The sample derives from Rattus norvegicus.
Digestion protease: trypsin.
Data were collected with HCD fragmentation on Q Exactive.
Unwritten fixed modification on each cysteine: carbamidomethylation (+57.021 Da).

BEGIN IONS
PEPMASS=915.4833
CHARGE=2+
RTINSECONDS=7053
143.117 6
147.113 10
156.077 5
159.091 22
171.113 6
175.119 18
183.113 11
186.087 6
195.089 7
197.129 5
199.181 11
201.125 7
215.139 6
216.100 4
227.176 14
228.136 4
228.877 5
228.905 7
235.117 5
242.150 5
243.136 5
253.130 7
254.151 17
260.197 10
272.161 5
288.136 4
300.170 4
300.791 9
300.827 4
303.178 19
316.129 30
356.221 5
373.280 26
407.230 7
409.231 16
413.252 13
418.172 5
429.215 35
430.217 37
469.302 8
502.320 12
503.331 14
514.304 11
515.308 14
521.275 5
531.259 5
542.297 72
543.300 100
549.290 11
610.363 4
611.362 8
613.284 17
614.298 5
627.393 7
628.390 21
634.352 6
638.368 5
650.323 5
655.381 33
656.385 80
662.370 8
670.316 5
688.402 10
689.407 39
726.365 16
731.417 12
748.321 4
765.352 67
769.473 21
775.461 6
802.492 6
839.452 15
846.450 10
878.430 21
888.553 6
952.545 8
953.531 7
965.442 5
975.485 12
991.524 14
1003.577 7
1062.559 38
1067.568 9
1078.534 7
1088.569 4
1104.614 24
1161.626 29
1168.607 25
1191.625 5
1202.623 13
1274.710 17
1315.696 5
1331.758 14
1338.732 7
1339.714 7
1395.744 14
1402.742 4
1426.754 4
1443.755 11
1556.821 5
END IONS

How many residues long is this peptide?
The peptide is 17 residues long.

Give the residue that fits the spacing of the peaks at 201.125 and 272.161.
A gap of 71.036 fits alanine (A), residue mass 71.037.

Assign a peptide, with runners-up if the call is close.
LSAYGGITDIIIGM[Oxidation]PHR
ID confidence: confident

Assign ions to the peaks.
y1 at 175.119 | y3 at 409.231 | y5 at 613.284 | y6 at 726.365 | y7 at 839.452 | y8 at 952.545 | y9 at 1067.568 | y10 at 1168.607 | y12 at 1338.732 | y13 at 1395.744 | b2 at 201.125 | b3 at 272.161 | b9 at 878.430 | b10 at 991.524 | b11 at 1104.614 | b13 at 1274.710 | y5-CH4SO at 549.290 | y7-CH4SO at 775.461 | y9-CH4SO at 1003.577 | b2-H2O at 183.113 | b3-H2O at 254.151 | b6-H2O at 531.259

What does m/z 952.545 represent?
The ion y8 gives the peak at m/z 952.545; it corresponds to the last 8 residues (IIIGMPHR), charge 1+.

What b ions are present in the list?
b2, b3, b9, b10, b11 and b13.

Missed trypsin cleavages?
None.

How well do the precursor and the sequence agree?
The theoretical value, m/z 915.4826, yields a relative error of +0.8 ppm.